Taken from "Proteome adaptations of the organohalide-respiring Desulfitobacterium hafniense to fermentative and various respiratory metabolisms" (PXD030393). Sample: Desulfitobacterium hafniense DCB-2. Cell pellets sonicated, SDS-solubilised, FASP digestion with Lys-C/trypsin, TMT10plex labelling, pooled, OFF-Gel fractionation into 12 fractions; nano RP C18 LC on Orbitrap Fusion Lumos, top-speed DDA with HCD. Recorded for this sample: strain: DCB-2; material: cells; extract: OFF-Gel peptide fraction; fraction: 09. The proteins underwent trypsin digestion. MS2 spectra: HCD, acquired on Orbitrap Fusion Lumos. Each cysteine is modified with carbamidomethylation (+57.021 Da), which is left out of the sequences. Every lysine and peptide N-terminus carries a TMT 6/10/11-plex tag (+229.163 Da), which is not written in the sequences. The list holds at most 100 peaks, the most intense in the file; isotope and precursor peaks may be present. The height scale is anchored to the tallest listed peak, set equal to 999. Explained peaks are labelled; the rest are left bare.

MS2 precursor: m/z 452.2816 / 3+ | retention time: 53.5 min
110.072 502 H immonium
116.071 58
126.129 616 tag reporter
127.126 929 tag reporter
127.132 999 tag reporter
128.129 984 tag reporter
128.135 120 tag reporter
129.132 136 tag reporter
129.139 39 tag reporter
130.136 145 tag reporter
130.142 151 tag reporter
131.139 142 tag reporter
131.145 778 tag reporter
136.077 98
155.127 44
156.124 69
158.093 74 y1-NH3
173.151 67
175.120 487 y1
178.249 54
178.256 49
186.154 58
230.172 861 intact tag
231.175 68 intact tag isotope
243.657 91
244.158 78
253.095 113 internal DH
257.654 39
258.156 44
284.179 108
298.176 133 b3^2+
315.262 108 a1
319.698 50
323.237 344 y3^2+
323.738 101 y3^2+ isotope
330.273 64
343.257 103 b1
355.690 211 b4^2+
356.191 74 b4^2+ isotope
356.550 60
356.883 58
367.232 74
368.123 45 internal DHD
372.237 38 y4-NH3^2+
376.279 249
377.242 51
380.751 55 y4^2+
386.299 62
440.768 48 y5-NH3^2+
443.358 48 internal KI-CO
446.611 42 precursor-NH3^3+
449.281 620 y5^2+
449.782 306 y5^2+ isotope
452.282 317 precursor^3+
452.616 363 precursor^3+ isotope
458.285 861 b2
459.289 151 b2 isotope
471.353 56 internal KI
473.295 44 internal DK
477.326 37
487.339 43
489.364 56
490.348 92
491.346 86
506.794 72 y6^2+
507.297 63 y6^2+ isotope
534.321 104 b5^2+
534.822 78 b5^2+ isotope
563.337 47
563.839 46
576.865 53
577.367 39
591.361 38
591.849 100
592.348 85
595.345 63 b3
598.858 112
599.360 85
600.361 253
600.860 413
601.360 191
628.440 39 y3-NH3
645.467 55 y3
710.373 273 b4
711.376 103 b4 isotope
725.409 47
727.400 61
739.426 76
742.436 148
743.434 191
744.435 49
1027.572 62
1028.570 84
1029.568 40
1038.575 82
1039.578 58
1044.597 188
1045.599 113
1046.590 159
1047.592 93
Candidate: IDHDKIR [99%]
Modified residues: only the fixed ones; Formula: C54[13C]8H105N15[15N]2O16; Monoisotopic mass: 1353.8134 Da; Matched intensity: 72%; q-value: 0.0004; Protein: Sulfite reductase, dissimilatory-type beta subunit (Dhaf_0253, B8G0Q2); Location: 191-197; Taxon: Desulfitobacterium hafniense; Neutral mass: 1353.823 Da; Stretches of unproven order: none